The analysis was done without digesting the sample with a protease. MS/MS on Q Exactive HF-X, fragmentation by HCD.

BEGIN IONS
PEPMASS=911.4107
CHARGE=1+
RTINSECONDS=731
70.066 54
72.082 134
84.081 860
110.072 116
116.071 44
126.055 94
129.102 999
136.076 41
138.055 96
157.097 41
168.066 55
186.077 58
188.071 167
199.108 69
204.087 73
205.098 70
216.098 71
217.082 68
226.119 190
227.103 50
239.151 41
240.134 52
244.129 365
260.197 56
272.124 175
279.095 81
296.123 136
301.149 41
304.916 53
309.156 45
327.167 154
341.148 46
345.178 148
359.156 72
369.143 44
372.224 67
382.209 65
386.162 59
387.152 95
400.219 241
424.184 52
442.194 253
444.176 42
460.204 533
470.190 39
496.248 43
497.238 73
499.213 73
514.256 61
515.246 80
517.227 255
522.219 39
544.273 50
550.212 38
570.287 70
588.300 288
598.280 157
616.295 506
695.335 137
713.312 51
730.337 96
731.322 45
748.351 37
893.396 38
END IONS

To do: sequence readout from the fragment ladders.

The precursor has m/z 911.4107 and charge 1+, which gives a neutral mass of 910.403 Da.

b ladder, starting at 1.007 for a proton, read from the N-terminus:
b2 217.082: +216.075 = a gap consistent with C + L/I, or D + T, or E + S
b3 345.178: +128.096 = K
b4 460.204: +115.026 = D
b5 517.227: +57.023 = G
b6 616.295: +99.068 = V
b7 730.337: +114.042 = N
Beyond the last b ion, up to the whole peptide (MH+, less water): 163.06 = Y

From these steps alone: [gap 216.075]KDGVNY.

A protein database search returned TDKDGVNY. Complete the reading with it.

TD weighs 216.075, for the gap of 216.075.
Whole peptide: calculated 910.403 Da, measured 910.403.

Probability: 99%
Labelled peaks: 72.082 -> immonium V, 84.081 -> immonium K-NH3, 136.076 -> immonium Y, 217.082 -> b2+, 272.124 -> int DGV, 296.123 -> y2+, 301.149 -> int KDG, 345.178 -> b3+, 359.156 -> int DKD, 400.219 -> int KDGV, 442.194 -> b4-H2O+, 460.204 -> b4+, 499.213 -> b5-H2O+, 517.227 -> b5+, 550.212 -> y5-NH3+, 588.300 -> a6+, 598.280 -> b6-H2O+, 616.295 -> b6+, 695.335 -> y6+, 713.312 -> b7-NH3+, 730.337 -> b7+, 893.396 -> parent-H2O+